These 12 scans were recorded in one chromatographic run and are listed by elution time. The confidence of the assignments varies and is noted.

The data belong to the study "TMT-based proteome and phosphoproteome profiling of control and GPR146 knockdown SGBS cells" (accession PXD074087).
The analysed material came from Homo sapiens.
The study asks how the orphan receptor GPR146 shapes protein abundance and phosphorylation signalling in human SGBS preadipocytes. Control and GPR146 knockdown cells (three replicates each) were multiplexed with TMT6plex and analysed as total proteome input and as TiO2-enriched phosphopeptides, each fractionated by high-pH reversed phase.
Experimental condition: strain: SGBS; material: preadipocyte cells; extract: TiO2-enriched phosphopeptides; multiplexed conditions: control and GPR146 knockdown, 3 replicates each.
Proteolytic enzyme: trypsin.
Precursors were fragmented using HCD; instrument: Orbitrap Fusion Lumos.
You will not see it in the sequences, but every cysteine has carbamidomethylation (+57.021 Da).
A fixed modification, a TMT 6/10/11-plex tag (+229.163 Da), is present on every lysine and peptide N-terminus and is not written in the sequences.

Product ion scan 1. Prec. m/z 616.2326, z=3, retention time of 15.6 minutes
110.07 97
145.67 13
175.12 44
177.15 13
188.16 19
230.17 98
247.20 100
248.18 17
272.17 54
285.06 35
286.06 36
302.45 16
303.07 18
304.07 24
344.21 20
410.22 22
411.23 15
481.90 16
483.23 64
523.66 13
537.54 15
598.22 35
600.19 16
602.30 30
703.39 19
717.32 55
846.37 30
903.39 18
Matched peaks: [(175.12, "y1"), (272.17, "y2"), (344.21, "b1"), (602.30, "b3"), (717.32, "b4"), (846.37, "b5"), (903.39, "b6"), (110.07, "immonium H"), (230.17, "whole tag")]
Proposed peptide: NEEDEGHS(+79.97)NSS(+79.97)PR
Certainty: low, 50%
Lower-ranked matches: NEEDEGHSNS(+79.97)S(+79.97)PR (very low, 35%); NEEDEGHS(+79.97)NS(+79.97)SPR (very low, 10%)

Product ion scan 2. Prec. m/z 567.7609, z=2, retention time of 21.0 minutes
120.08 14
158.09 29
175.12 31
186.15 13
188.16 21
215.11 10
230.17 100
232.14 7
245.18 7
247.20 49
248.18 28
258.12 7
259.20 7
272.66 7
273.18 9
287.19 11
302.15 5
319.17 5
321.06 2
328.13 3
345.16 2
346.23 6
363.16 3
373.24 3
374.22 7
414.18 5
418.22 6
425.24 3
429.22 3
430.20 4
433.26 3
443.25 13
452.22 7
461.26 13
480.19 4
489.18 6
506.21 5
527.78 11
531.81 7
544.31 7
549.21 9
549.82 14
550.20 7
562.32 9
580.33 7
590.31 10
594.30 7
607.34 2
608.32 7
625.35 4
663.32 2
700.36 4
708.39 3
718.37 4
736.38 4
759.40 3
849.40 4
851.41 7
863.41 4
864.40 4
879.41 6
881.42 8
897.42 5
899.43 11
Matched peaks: [(175.12, "y1"), (232.14, "y2"), (319.17, "y3"), (594.30, "y5"), (287.19, "b1"), (374.22, "b2"), (158.09, "y1-NH3"), (215.11, "y2-NH3"), (302.15, "y3-NH3"), (429.22, "y4-H2O"), (430.20, "y4-NH3"), (663.32, "y6-H3PO4"), (443.25, "b3-H3PO4"), (590.31, "b4-H3PO4"), (718.37, "b5-H3PO4"), (259.20, "a1"), (346.23, "a2"), (345.16, "int FQS-H2O"), (363.16, "int FQS"), (120.08, "immonium F"), (230.17, "whole tag")]
Proposed peptide: GSS(+79.97)FQSGR
Certainty: high, 98%

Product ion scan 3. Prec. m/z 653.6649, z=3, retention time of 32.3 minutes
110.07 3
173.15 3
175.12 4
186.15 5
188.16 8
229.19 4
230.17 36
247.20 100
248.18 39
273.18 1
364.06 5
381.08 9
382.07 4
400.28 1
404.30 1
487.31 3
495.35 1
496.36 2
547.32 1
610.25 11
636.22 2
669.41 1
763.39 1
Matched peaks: [(175.12, "y1"), (547.32, "y5"), (763.39, "y7"), (400.28, "b2"), (487.31, "b3"), (669.41, "b5-H3PO4"), (230.17, "whole tag")]
Proposed peptide: LGSLS(+79.97)ARSDSEATISR
Certainty: low, 50%
Lower-ranked matches: LGSLSARS(+79.97)DSEATISR (low, 40%)

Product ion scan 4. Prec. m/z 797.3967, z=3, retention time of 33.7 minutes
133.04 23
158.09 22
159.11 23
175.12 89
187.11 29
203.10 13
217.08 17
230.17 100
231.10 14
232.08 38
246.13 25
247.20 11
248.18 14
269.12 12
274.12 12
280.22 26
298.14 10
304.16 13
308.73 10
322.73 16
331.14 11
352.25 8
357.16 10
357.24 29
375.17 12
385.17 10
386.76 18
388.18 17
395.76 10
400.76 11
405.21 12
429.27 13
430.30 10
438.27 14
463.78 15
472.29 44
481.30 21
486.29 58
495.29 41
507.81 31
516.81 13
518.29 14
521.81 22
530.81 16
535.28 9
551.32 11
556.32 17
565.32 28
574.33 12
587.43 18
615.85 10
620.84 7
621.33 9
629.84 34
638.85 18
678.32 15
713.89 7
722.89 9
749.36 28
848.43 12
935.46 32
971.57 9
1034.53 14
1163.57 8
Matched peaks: [(175.12, "y1"), (304.16, "y2"), (405.21, "y3"), (518.29, "y4"), (678.32, "y5"), (749.36, "y6"), (848.43, "y7"), (935.46, "y8"), (1034.53, "y9"), (1163.57, "y10"), (587.43, "b1"), (322.73, "b2²⁺"), (535.28, "b6²⁺"), (158.09, "y1-NH3"), (388.18, "y3-NH3"), (357.24, "b3-H3PO4²⁺"), (400.76, "b4-H3PO4²⁺"), (429.27, "b5-H3PO4²⁺"), (971.57, "b6-H3PO4"), (486.29, "b6-H3PO4²⁺"), (521.81, "b7-H3PO4²⁺"), (565.32, "b8-H3PO4²⁺"), (629.84, "b9-H3PO4²⁺"), (722.89, "b11-H3PO4²⁺"), (159.11, "int VS-CO"), (187.11, "int VS"), (203.10, "int TE-CO"), (217.08, "int SE"), (231.10, "int TE"), (232.08, "int AC"), (246.13, "int CL-CO"), (274.12, "int CL"), (331.14, "int VAC"), (357.16, "int CLT-H2O"), (375.17, "int CLT"), (133.04, "immonium C(cam)"), (230.17, "whole tag")]
Proposed peptide: KGS(+79.97)SGNASEVSVACLTER
Certainty: fairly high, 85%
Lower-ranked matches: KGSS(+79.97)GNASEVSVACLTER (very low, 10%)

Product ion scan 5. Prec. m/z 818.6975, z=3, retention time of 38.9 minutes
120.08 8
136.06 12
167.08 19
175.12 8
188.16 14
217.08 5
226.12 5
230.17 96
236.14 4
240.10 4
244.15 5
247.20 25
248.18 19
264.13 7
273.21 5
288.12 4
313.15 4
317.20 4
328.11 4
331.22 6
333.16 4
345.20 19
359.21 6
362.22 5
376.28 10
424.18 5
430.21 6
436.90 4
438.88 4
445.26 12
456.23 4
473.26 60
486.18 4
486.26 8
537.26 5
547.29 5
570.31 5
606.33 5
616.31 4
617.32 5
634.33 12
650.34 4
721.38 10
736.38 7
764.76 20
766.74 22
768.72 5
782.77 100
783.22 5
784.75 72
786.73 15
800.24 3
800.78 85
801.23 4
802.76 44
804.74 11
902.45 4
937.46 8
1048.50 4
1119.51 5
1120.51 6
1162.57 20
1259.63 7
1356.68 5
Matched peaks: [(175.12, "y1"), (537.26, "y5"), (650.34, "y6"), (721.38, "y7"), (937.46, "y9"), (1162.57, "y11"), (1259.63, "y12"), (1356.68, "y13"), (345.20, "b1"), (473.26, "b2"), (570.31, "b3"), (1048.50, "y10-NH3"), (456.23, "b2-NH3"), (736.38, "b5-H3PO4"), (317.20, "a1"), (445.26, "a2"), (230.17, "whole tag")]
Proposed peptide: DQPPS(+79.97)PS(+79.97)PPPQSEALSSTSR
Certainty: high, 99%

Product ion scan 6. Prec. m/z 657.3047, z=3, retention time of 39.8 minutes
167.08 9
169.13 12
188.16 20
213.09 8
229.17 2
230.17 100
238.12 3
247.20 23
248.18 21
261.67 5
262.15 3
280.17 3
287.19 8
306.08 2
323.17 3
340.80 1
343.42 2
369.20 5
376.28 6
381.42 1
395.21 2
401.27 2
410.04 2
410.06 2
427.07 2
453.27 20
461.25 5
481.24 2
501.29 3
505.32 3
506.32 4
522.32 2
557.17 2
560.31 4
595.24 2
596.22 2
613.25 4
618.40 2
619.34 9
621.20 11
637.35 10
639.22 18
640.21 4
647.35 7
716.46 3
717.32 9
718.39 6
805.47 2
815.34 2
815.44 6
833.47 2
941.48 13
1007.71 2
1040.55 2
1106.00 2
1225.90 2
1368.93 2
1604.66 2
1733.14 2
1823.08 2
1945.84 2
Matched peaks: [(262.15, "y2"), (461.25, "y4"), (560.31, "y5"), (647.35, "y6"), (718.39, "y7"), (815.44, "y8"), (287.19, "b1"), (941.48, "y10-H3PO4"), (1040.55, "y11-H3PO4"), (453.27, "b3-H3PO4"), (637.35, "b5-H3PO4"), (717.32, "b5-H2O"), (833.47, "b7-H3PO4"), (230.17, "whole tag")]
Proposed peptide: GPS(+79.97)PSPVGS(+79.97)PASVAQSR
Certainty: fairly high, 95%
Lower-ranked matches: GPSPS(+79.97)PVGS(+79.97)PASVAQSR (very low, 5%)

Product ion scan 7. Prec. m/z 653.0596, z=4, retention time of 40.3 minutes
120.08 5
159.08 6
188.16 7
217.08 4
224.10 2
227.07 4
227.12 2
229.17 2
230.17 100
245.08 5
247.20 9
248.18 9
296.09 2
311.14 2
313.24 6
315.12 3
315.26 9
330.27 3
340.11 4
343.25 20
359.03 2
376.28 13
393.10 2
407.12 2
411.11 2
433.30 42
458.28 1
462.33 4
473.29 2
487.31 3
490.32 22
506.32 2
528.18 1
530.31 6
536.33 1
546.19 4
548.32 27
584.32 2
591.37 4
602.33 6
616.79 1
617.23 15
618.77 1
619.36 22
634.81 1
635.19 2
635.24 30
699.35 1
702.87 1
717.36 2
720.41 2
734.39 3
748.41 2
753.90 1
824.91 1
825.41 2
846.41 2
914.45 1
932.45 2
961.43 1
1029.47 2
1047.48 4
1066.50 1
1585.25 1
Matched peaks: [(376.28, "y1"), (433.30, "y2"), (548.32, "y3"), (734.39, "y5"), (343.25, "b1"), (490.32, "b2"), (619.36, "b3"), (748.41, "b4"), (530.31, "y3-H2O"), (602.33, "y4-NH3"), (717.36, "y5-NH3"), (846.41, "y6-NH3"), (961.43, "y7-NH3"), (932.45, "b6-H3PO4"), (1047.48, "b7-H3PO4"), (702.87, "b8-H3PO4²⁺"), (824.91, "b10-H3PO4²⁺"), (315.26, "a1"), (462.33, "a2"), (591.37, "a3"), (720.41, "a4"), (217.08, "int ED-CO"), (227.07, "int ED-H2O"), (245.08, "int ED"), (473.29, "int DK"), (487.31, "int KE"), (120.08, "immonium F"), (230.17, "whole tag"), (825.41, "b10-H3PO4²⁺ isotope")]
Proposed peptide: LFEES(+79.97)DDKEDEDADGK
Certainty: high, 99%

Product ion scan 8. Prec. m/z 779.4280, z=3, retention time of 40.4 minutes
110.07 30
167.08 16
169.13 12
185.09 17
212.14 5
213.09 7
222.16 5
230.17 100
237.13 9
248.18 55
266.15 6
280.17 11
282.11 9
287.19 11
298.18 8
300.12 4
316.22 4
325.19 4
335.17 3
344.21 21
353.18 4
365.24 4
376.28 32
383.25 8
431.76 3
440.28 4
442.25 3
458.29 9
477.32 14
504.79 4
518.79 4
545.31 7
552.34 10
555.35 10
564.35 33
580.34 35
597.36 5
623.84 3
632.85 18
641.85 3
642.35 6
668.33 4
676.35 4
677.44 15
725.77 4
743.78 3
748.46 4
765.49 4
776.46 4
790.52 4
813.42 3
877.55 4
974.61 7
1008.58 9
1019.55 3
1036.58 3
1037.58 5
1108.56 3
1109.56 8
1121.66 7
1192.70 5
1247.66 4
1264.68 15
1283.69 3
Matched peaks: [(376.28, "y1"), (477.32, "y2"), (564.35, "y3"), (677.44, "y4"), (790.52, "y5"), (877.55, "y6"), (974.61, "y7"), (287.19, "b1"), (344.21, "b2"), (597.36, "b4"), (813.42, "y13-NH3²⁺"), (580.34, "b4-NH3"), (776.46, "b6-NH3"), (431.76, "b7-H3PO4²⁺"), (1036.58, "b9-H3PO4"), (518.79, "b9-H3PO4²⁺"), (1264.68, "b11-H3PO4"), (632.85, "b11-H3PO4²⁺"), (316.22, "a2"), (280.17, "int PSL-H2O"), (282.11, "int DPS-H2O"), (298.18, "int PSL"), (300.12, "int DPS"), (230.17, "whole tag")]
Proposed peptide: GGPRPVS(+79.97)SSIDPSLLSTK
Certainty: medium, 80%
Lower-ranked matches: GGPRPVSSS(+79.97)IDPSLLSTK (very low, 10%); GGPRPVSS(+79.97)SIDPSLLSTK (very low, 5%)

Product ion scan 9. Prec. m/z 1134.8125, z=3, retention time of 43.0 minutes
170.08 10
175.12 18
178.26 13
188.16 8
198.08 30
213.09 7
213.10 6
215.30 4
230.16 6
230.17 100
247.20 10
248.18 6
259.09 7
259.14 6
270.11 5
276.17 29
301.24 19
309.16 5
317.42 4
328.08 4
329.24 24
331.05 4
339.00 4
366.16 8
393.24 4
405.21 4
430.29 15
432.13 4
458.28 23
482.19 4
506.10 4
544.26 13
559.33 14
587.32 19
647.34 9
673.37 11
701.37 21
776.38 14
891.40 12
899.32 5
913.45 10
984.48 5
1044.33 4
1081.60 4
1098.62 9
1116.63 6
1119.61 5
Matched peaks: [(175.12, "y1"), (276.17, "y2"), (405.21, "y3"), (647.34, "y5"), (776.38, "y6"), (891.40, "y7"), (329.24, "b1"), (458.28, "b2"), (587.32, "b3"), (701.37, "b4"), (913.45, "b6"), (984.48, "b7"), (259.14, "y2-NH3"), (301.24, "a1"), (430.29, "a2"), (559.33, "a3"), (673.37, "a4"), (213.09, "int PD"), (259.09, "int EE"), (230.17, "whole tag")]
Proposed peptide: VEENPDADS(+79.97)DFDAKSS(+79.97)ADDEIEETR
Certainty: low, 40%
Lower-ranked matches: VEENPDADS(+79.97)DFDAKS(+79.97)SADDEIEETR (low, 40%); VEENPDADSDFDAKS(+79.97)S(+79.97)ADDEIEETR (very low, 15%)

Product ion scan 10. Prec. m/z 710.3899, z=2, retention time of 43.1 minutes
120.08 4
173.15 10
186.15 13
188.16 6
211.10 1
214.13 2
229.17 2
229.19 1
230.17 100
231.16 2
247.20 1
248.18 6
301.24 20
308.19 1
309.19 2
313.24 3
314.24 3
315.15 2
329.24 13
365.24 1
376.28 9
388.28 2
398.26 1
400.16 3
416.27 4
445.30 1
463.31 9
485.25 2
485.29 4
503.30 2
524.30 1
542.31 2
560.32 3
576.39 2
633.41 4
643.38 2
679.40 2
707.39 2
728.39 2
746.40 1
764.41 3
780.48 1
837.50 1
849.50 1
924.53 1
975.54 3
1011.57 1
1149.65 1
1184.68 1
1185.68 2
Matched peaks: [(376.28, "y1"), (463.31, "y2"), (576.39, "y3"), (633.41, "y4"), (780.48, "y5"), (837.50, "y6"), (329.24, "b1"), (416.27, "b2"), (445.30, "y2-H2O"), (398.26, "b2-H2O"), (485.29, "b3-H3PO4"), (542.31, "b4-H3PO4"), (746.40, "b6-H3PO4"), (301.24, "a1"), (388.28, "a2"), (120.08, "immonium F"), (230.17, "whole tag")]
Proposed peptide: VSS(+79.97)GFGLSK
Certainty: medium, 75%
Lower-ranked matches: VS(+79.97)SGFGLSK (very low, 25%)

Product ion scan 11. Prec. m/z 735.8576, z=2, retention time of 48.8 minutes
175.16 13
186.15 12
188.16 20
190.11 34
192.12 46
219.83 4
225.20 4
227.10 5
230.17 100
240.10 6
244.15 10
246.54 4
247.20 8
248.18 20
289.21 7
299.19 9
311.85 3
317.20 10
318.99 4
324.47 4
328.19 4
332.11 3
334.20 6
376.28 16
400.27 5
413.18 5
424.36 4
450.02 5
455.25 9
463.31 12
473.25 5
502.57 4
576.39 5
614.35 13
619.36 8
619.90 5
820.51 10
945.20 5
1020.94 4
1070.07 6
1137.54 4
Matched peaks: [(376.28, "y1"), (463.31, "y2"), (576.39, "y3"), (820.51, "y5"), (317.20, "b1"), (289.21, "a1"), (230.17, "whole tag")]
Proposed peptide: SS(+79.97)S(+79.97)PFLSK
Certainty: medium, 75%
Lower-ranked matches: S(+79.97)SS(+79.97)PFLSK (very low, 10%)

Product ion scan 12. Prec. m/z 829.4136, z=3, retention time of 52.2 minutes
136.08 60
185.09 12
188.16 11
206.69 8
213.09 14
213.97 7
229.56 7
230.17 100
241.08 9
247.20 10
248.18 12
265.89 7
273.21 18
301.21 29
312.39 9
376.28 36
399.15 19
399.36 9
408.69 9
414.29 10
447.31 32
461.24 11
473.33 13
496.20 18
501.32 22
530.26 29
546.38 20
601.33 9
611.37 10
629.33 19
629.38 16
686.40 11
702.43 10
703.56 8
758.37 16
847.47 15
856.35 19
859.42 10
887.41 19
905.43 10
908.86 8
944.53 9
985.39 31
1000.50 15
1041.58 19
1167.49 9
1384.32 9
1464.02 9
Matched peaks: [(376.28, "y1"), (447.31, "y2"), (546.38, "y3"), (847.47, "y6"), (944.53, "y7"), (1041.58, "y8"), (301.21, "b1"), (461.24, "b2"), (856.35, "b5"), (985.39, "b6"), (530.26, "b3-H3PO4"), (629.33, "b4-H3PO4"), (758.37, "b5-H3PO4"), (887.41, "b6-H3PO4"), (1000.50, "b7-H3PO4"), (273.21, "a1"), (185.09, "int PD-CO"), (213.09, "int PD"), (399.15, "int PDAD"), (496.20, "int PPDAD"), (136.08, "immonium Y"), (230.17, "whole tag")]
Proposed peptide: ACS(+79.97)VEELYAIPPDADVAK
Certainty: high, 99%